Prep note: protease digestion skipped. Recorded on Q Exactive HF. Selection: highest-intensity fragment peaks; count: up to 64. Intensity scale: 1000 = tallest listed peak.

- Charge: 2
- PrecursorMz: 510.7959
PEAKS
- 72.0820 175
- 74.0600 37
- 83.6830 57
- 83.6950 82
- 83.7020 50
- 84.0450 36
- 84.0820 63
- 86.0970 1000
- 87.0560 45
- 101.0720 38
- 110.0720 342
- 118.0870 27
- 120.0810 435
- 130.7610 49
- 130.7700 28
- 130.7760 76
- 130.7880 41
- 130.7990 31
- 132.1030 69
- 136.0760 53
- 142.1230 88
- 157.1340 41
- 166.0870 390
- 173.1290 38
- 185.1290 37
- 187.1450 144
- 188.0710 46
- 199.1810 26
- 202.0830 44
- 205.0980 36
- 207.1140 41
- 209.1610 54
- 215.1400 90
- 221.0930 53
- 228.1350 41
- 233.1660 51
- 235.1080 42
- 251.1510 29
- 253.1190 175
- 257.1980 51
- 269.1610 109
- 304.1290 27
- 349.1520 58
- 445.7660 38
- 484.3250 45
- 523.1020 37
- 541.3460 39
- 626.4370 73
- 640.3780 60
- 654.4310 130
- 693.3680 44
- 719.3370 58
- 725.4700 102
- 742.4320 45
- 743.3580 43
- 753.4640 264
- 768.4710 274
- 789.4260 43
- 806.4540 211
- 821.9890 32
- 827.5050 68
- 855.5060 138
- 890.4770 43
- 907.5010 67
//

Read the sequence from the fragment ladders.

Given a precursor m/z of 510.7959 and a charge of 2+, the neutral mass equals 1019.577 Da.

Starting from water plus a proton (19.018), the y series reads from the C-terminus:
y1 166.0870: +147.0692 = F
y2 253.1190: +87.0320 = S
y? 693.3680: +440.2490 = a stretch of undetermined residues
y? 806.4540: +113.0860 = L/I
y? 907.5010: +101.0470 = T
Last y -> MH+ (whole peptide): 113.08 = L/I

b series, reading in from the N-terminus, initial value a proton (1.007):
b2 215.1400: +214.1327 = tentatively L/I + T, order unknown
b4 484.3250: +269.1850 = tentatively L/I + R, order unknown
b5 541.3460: +57.0210 = G
b6 654.4310: +113.0850 = L/I
b7 768.4710: +114.0400 = N
b8 855.5060: +87.0350 = S
The gap from the last b ion to the whole peptide (MH+, less water) is 147.07, which corresponds to F

Given the precursor mass, the b ion at 484.3250 and the y ion at 693.3680 break bonds that are 156.10 apart: R

The matching peptide is LTLRGINSF; 1019.576 Da is its calculated mass. The steps do not tell L from I, so the letters chosen there are not shown by the ladders.

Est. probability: 0.99
Interpreted peaks:
ion	m/z
imm(L/I)	86.0970
imm(F)	120.0810
y(1)	166.0870
b(7)	768.4710
y(7)	806.4540
y(2)	253.1190
a(2)	187.1450
b(8)	855.5060
b(6)	654.4310
b(2)	215.1400
a(6)	626.4370
y(8)	907.5010
y(3)-18	349.1520
b(4)	484.3250
imm(N)	87.0560
internal NS	202.0830
y(6)	693.3680
y(7)-17	789.4260
y(8)-17	890.4770
y(2)-18	235.1080
internal IN	228.1350
b(5)	541.3460
imm(T)	74.0600